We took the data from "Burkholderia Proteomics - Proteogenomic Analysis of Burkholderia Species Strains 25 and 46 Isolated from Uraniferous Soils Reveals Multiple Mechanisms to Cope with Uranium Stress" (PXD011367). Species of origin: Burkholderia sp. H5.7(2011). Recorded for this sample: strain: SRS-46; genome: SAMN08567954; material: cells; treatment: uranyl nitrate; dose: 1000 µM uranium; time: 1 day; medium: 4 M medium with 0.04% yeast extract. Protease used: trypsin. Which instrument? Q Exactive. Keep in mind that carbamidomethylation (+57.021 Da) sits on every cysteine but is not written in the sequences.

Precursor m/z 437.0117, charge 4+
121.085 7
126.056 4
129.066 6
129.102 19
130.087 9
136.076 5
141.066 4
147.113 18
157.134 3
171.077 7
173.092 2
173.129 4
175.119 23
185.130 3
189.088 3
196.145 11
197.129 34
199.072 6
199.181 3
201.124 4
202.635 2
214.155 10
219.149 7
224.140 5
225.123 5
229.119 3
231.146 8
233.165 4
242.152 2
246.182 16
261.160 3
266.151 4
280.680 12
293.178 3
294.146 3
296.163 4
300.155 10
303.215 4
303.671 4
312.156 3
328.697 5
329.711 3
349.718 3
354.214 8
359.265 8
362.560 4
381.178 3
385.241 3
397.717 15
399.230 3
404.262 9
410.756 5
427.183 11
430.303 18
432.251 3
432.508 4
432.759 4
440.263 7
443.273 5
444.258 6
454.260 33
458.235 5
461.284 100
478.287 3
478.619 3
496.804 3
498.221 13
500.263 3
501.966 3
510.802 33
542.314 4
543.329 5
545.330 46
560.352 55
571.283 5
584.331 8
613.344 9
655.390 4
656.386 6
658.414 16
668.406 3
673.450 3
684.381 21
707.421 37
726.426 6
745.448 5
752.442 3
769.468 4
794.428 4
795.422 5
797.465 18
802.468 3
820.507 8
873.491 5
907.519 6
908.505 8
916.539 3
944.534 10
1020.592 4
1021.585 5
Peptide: QLAANRGTILFVGTKR
How sure: near certain, 99%
PTMs: none
Intensity explained: 50%
Bonds covered: 9 of 15
Neutral mass: 1744.018 Da
Order not shown by the fragments: Q1-L2, A4-I9
Peak identities:
y4	461.28
y5	560.35
y6	707.42
b9-18^2	454.26
b10-18^2	510.80
y1	175.12
b8-18^2	397.72
y5^2	280.68
a2	214.16
y3	404.26
y4^2	231.15
y6^2	354.21
b9-17	908.51
y7	820.51
b11-18^2	584.33
y4-17	444.26
b9-18	907.52
b2-18	224.14
y4-18	443.27
b10-17	1021.59
y7^2	410.76
y5-17	543.33
b2-17	225.12
parent-17^4	432.76
internal LF-28	233.17
b3-17	296.16
b8-18	794.43
b10-18	1020.59
parent-18^4	432.51
y2	303.22
internal LA-28	157.13
y13^3 isotope	478.62
y14^2	752.44
y13^3	478.29
internal LA	185.13
y14^3	501.97
internal LF	261.16
y3^2	202.64
b2	242.15